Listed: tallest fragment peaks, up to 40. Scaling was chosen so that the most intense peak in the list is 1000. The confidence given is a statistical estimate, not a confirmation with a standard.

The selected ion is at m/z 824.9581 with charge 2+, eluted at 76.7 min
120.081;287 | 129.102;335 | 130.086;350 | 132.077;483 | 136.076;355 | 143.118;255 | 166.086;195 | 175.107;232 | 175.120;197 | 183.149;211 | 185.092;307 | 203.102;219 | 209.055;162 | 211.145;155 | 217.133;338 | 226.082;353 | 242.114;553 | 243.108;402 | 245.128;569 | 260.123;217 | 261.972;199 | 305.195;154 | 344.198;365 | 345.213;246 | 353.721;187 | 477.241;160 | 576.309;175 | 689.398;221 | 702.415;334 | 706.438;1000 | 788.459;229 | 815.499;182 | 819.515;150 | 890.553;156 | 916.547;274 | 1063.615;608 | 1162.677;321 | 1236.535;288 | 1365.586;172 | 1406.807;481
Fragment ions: 120.081 imm(F), 129.102 y1-H2O, 130.086 y1-NH3, 226.082 b2-NH3, 243.108 b2, 344.198 PFV internal, 702.415 y7, 815.499 y8, 916.547 y9, 1063.615 y10, 1162.677 y11, 1406.807 y13
Possible identities:
* NQPFVFTLGTGQVIK	90%
Modified residues: none; Formula: C77H121N19O21; Error: +1.9 ppm; Cleavages seen: 6 of 14; Residues the ladder does not order: N1-Q2, P3-F4, G9-K15
Another precursor seems to contribute: VM(ox)EDGDLKIGEIQEIVLVGGSTR/3 at m/z 825.43, with 175.120 y1, 477.241 y5, 576.309 y6, 689.398 y7, 788.459 y8

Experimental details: Sample from Dreissena polymorpha. Enzyme: trypsin. For these measurements the instrument was Q Exactive.